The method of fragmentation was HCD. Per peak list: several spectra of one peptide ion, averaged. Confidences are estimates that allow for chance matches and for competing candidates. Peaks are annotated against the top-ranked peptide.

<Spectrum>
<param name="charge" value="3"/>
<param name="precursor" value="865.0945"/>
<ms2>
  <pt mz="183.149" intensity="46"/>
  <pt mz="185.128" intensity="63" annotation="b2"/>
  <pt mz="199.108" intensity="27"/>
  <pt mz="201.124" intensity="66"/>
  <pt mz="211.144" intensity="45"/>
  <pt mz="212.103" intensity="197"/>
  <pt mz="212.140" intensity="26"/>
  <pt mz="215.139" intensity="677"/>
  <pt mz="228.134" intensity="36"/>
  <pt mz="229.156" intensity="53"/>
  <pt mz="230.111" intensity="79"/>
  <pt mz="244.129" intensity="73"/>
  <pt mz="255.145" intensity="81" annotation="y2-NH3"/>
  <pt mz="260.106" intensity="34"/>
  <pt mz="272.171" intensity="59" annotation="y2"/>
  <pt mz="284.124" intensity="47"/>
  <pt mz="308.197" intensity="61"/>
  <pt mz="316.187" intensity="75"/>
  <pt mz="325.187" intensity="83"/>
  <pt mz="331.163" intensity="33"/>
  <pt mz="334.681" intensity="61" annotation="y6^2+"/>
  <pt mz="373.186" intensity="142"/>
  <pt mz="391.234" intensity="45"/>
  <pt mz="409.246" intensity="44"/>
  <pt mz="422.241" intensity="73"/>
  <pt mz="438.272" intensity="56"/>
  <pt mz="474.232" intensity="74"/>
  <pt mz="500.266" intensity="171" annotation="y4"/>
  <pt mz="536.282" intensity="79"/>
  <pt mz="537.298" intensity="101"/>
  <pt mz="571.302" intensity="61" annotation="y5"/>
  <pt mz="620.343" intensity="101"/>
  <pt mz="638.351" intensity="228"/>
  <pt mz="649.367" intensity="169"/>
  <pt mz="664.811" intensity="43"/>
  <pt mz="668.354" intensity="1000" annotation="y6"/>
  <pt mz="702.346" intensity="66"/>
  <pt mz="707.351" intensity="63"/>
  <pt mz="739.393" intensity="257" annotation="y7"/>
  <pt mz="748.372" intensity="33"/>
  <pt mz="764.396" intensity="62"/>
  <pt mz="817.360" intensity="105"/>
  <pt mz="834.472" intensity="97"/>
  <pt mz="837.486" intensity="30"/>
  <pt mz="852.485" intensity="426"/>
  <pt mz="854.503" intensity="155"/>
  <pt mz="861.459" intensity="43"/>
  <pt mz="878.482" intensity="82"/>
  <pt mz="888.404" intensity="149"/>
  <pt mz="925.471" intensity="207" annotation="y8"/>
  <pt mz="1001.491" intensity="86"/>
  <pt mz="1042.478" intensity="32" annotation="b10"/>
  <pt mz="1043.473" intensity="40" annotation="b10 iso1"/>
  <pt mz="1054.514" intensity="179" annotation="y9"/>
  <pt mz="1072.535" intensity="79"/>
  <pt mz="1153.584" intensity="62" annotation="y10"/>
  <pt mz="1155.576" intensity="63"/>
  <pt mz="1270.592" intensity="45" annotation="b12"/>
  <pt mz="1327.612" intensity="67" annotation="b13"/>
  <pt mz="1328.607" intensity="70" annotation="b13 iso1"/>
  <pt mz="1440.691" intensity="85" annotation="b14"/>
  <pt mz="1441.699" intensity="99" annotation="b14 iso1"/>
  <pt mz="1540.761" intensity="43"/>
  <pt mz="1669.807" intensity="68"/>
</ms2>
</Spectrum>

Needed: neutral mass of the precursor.
2592.262 Da, found by subtracting 1.00728 from the m/z and multiplying the difference by 3.

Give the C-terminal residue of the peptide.
R, that is, arginine.

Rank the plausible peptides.
ALGNFGVDHMLDGLVEWAPAPMPR
ID confidence: very strong, 99%
Lower-ranked matches: -

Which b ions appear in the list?
b2, b10, b12, b13 and b14.